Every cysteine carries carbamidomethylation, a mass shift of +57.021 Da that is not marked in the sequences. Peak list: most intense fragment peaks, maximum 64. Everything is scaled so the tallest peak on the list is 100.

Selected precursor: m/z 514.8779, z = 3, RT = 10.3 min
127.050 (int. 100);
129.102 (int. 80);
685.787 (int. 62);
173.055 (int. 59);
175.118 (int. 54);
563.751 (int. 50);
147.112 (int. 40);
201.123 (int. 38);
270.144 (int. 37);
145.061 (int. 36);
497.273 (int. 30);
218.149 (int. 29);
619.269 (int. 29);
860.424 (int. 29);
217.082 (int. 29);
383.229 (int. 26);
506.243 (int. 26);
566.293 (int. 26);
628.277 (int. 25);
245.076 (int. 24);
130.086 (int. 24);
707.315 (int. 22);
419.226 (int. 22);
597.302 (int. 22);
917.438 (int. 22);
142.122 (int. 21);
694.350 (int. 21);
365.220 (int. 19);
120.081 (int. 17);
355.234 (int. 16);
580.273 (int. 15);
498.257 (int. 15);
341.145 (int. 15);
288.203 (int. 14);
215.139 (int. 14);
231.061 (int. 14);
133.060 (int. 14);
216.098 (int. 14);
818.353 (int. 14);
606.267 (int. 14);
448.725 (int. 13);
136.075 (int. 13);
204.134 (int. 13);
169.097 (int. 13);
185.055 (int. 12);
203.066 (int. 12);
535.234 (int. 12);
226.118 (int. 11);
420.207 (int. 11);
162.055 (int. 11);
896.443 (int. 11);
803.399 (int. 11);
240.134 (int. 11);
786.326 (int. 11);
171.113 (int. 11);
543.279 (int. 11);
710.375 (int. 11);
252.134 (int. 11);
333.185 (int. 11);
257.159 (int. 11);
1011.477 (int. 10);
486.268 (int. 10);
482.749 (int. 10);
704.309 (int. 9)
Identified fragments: 147.112 is y1, 218.149 is y2, 419.226 is y4, 566.293 is y5, 896.443 is y8, 448.725 is y8^2, 1011.477 is y9, 506.243 is y9^2, 563.751 is y10^2, 628.277 is y11^2, 685.787 is y12^2, 173.055 is b2, 129.102 is y1-H2O, 130.086 is y1-NH3, 201.123 is y2-NH3, 619.269 is y11-H2O^2, 145.061 is a2, 120.081 is immonium F
Leading candidate: GDDEDDSDKFSNAK (prob. 99%)
Precursor error: +0.1 ppm | Explained intensity: 41% | Cleavages seen: 9 of 13 | Order not fixed by the main ion series: G1-D2, S7-K9, S11-N12

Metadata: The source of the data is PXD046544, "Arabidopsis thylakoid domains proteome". The specimen is from Arabidopsis thaliana. Sample conditions: strain: Col-0; genotype: wild type; material: thylakoid stroma lamellae fraction. The protease used was trypsin. Fragmentation was carried out by HCD, with Q Exactive as the instrument.